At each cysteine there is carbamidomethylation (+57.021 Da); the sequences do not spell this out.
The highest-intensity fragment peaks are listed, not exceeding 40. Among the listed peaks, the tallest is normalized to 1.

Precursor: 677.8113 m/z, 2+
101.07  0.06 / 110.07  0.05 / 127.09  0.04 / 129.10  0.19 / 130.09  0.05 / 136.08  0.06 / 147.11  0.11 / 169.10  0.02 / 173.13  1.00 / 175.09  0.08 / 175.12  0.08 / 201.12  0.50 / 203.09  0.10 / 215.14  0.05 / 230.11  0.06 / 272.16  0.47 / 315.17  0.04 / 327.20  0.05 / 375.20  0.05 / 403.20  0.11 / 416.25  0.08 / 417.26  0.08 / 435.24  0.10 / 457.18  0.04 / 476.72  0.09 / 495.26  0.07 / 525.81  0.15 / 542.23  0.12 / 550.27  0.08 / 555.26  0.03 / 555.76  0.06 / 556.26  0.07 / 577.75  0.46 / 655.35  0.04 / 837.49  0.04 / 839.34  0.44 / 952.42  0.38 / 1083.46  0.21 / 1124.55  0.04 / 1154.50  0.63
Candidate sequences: {"TVAMICEDCKK": "secure, 99%"}
Modified residues: only the fixed ones
Elemental formula: C54H95N15O19S3
Backbone bonds with an ion: 7 of 10
From protein: Four-helix bundle copper-binding protein (F7D13_15915, A0ABX6EQ71)
Residues: 109-119
Neutral mass: 1353.608 Da
Marked peaks: 173.13 = a2; 1154.50 = y9; 201.12 = b2; 272.16 = b3; 577.75 = y9++; 839.34 = y6; 952.42 = y7; 1083.46 = y8; 129.10 = y1-H2O; 542.23 = y8++; 147.11 = y1; 403.20 = b4; 435.24 = y3; 203.09 = int(AM); 476.72 = y7++; 175.09 = int(AM-CO); 550.27 = y4; 130.09 = y1-NH3; 375.20 = a4

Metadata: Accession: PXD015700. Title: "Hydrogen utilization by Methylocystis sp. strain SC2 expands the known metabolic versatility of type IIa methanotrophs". Biological source: Methylocystis hydrogenophila. The sample: strain: SC2; material: cells. The enzyme used for digestion was trypsin. Spectrometer: Q Exactive.